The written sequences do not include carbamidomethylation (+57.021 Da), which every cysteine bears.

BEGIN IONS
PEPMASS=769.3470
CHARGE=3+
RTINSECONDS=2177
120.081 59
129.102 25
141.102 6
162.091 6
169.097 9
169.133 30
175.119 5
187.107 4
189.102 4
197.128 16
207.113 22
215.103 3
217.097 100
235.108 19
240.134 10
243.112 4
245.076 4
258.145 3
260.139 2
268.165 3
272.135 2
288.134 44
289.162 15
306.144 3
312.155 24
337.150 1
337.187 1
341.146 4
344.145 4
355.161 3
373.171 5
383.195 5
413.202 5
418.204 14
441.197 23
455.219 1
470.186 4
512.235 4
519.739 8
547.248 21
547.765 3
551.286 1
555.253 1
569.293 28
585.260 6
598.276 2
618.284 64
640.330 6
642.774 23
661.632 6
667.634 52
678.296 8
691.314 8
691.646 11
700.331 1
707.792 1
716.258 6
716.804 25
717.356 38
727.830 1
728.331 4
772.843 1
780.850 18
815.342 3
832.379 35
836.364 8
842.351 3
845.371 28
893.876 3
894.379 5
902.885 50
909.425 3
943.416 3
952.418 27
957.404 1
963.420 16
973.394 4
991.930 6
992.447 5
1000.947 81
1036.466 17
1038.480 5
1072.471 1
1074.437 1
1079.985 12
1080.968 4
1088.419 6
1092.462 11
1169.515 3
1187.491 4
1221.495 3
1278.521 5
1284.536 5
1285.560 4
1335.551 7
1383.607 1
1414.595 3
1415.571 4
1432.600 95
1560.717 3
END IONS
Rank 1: FSAPVDEKPGGEEMDVAEENR
Probability correct: 0.99
Mods: none
Monoisotopic mass: 2305.0169 Da
Precursor error: +1.0 ppm
Explained intensity: 86%
Source protein: Testis-specific Y-encoded-like protein 6 (TSPYL6, Q8N831)
Position in protein: 158-178
Observed mass: 2305.019 Da
Peak labels: 120.081 immonium F | 141.102 int(AP-CO) | 169.097 int(AP) | 169.133 int(PV-CO) | 175.119 y1+ | 187.107 int(VD-CO) | 197.128 int(PV) | 207.113 a2+ | 215.103 int(VD) | 217.097 b2-H2O+ | 235.108 b2+ | 240.134 int(EK-H2O) | 245.076 int(DE) | 258.145 int(EK) | 268.165 int(APV) | 272.135 y2-NH3+ | 288.134 b3-H2O+ | 289.162 y2+ | 306.144 b3+ | 312.155 int(PVD) | 341.146 int(PGGE) | 344.145 int(VDE) | 355.161 int(DEK-H2O) | 373.171 int(DEK) | 383.195 int(APVD) | 418.204 y3+ | 441.197 int(PVDE) | 470.186 int(PGGEE) | 547.248 y4+ | 569.293 int(PVDEK) | 618.284 y5+ | 667.634 y18+++ | 691.314 y19+++ | 691.646 y19+++ M+1 | 700.331 y6-NH3+ | 707.792 y13-H2O++ | 716.804 y13++ | 717.356 y6+ | 728.331 b7-H2O+ | 780.850 y14++ | 832.379 y7+ | 836.364 b16-NH3++ | 845.371 y15++ | 893.876 y16-H2O++ | 894.379 y16-NH3++ | 902.885 y16++ | 943.416 y17-H2O++ | 952.418 y17++ | 963.420 y8+ | 1000.947 y18++ | 1036.466 y19++ | 1079.985 y20++ | 1092.462 y9+ | 1221.495 y10+ | 1278.521 y11+ | 1335.551 y12+ | 1414.595 y13-H2O+ | 1415.571 y13-NH3+ | 1432.600 y13+

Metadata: The biological source of the sample is Homo sapiens. Fragment ions were generated by HCD.